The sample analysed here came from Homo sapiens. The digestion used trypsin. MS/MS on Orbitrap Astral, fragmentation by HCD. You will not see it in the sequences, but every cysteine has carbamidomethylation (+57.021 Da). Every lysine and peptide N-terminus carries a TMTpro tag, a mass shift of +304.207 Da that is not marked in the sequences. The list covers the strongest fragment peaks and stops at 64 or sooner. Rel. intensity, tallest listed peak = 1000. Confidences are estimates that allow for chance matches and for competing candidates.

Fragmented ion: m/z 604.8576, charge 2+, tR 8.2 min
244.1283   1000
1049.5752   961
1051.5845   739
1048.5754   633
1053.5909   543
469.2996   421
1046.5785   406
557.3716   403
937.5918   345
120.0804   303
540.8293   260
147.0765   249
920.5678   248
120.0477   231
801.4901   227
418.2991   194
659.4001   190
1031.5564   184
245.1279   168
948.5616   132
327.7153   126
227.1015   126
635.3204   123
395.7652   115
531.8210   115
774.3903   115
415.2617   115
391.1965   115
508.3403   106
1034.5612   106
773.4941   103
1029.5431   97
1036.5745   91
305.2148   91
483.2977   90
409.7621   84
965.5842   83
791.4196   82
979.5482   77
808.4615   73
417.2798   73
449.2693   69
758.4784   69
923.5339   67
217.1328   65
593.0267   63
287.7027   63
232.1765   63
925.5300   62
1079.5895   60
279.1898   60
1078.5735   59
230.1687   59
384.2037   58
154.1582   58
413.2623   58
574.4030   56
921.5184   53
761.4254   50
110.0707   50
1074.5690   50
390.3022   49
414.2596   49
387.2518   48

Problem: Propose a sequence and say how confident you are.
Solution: IRPFFPQ
Reliability: 95%
Could also be: n/a

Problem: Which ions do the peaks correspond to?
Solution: 120.0804 [immonium F], 147.0765 [y1], 227.1015 [y2-NH3], 244.1283 [y2], 305.2148 [tag ion], 390.3022 [a1], 391.1965 [y3], 409.7621 [b4++], 418.2991 [b1], 483.2977 [b5++], 531.8210 [b6++], 557.3716 [b2-NH3], 574.4030 [b2], 635.3204 [y5], 774.3903 [y6-NH3], 791.4196 [y6], 801.4901 [b4-NH3], 937.5918 [a5], 948.5616 [b5-NH3], 965.5842 [b5]

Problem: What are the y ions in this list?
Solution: y1, y2, y3, y5 and y6.

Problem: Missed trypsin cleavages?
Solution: Count: 0.

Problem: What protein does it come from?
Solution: Fibrinogen beta chain (FGB, P02675), residues 484 to 490.